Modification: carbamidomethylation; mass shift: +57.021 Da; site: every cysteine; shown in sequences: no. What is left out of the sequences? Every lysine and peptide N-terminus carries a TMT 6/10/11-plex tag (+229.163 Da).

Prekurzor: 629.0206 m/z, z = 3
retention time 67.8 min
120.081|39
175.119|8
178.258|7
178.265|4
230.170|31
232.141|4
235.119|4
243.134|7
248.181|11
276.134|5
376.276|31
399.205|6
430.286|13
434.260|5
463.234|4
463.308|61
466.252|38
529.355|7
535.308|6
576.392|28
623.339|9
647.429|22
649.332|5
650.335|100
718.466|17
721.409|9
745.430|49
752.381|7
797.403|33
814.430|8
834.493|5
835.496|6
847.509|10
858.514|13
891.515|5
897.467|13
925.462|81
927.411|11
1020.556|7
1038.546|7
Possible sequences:
  GFTDFQIEAAISK (confidence 0.99)
Modified residues: only the fixed ones | Elemental formula: C81[13C]8H139N17[15N]2O25 | Theoretical neutral mass: 1884.0399 Da | Matched intensity: 67% | Backbone bonds with an ion: 11 of 12 | Organism: Cricetulus griseus | Neutral mass: 1884.040 Da | Order taken from the database: G1-F2
Annotation:
| m/z | ion |
|---|---|
| 376.276 | y1 |
| 463.308 | y2 |
| 576.392 | y3 |
| 647.429 | y4 |
| 718.466 | y5 |
| 847.509 | y6 |
| 434.260 | b2 |
| 535.308 | b3 |
| 650.335 | b4 |
| 797.403 | b5 |
| 925.462 | b6 |
| 1038.546 | b7 |
| 897.467 | a6 |
| 243.134 | internal IE |
| 276.134 | internal FQ |
| 120.081 | imm. F |
| 230.170 | intact tag |
Likely also present: SIVTDLVSQMDPHGR (3+, m/z 628.67): y1 175.119, y2 232.141, b2 430.286, y4 466.252, b3 529.355, b5 745.430, b6 858.514, y8 927.411

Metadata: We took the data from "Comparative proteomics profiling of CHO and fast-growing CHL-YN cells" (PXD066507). Derived from Cricetulus griseus. The study compares the proteomes of antibody-producing Chinese hamster lung (CHL-YN) cells, antibody-producing CHO-K1 cells and Chinese hamster lung tissue. The aim is to find which features of the fast-growing CHL-YN host come from the tissue and which are unique to the cell line. Biological triplicates of each group were TMT10plex-labelled, pooled and fractionated into 24 fractions, so each run holds all groups. Recorded for this sample: tmt channels: CHO-K1-IgG cells, CHL-YN-IgG cells, lung tissue (triplicates); fraction: 12. The proteins were cleaved with trypsin. MS/MS on Orbitrap Fusion Lumos, fragmentation by HCD.